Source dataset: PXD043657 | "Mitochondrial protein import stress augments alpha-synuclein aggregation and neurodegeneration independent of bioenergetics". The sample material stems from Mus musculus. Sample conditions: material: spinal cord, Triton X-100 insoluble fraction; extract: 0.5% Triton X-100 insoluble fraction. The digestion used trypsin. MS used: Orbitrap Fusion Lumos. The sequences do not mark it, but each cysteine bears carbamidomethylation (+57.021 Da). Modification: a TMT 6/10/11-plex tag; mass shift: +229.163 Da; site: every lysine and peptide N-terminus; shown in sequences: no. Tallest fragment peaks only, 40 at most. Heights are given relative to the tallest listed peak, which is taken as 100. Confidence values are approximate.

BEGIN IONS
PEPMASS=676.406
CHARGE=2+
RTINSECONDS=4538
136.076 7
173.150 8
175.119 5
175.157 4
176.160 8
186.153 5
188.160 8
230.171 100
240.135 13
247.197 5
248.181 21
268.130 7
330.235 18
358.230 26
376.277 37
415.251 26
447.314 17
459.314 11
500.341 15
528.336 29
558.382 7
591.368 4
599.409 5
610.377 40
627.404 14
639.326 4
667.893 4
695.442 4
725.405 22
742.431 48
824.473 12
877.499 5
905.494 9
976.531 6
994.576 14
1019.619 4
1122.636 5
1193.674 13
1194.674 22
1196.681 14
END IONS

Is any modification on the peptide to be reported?
None to report.

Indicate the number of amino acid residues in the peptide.
8 residues long.

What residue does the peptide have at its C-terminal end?
Lysine (K)

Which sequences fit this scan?
QGLVDYAK - 99%

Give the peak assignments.
136.076: imm(Y)
230.171: whole tag
330.235: a1
358.230: b1
376.277: y1
415.251: b2
447.314: y2
500.341: a3
528.336: b3
599.409: a4
610.377: y3
627.404: b4
667.893: precursor-17^2+
725.405: y4
742.431: b5
824.473: y5
877.499: a6
905.494: b6
976.531: b7
994.576: y7

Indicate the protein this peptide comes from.
Large ribosomal subunit protein uL10m (Mrpl10, Q3TBW2), residues 189 to 196.

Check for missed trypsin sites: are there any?
None.

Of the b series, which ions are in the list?
b1, b2, b3, b4, b5, b6 and b7.

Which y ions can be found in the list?
y1, y2, y3, y4, y5 and y7.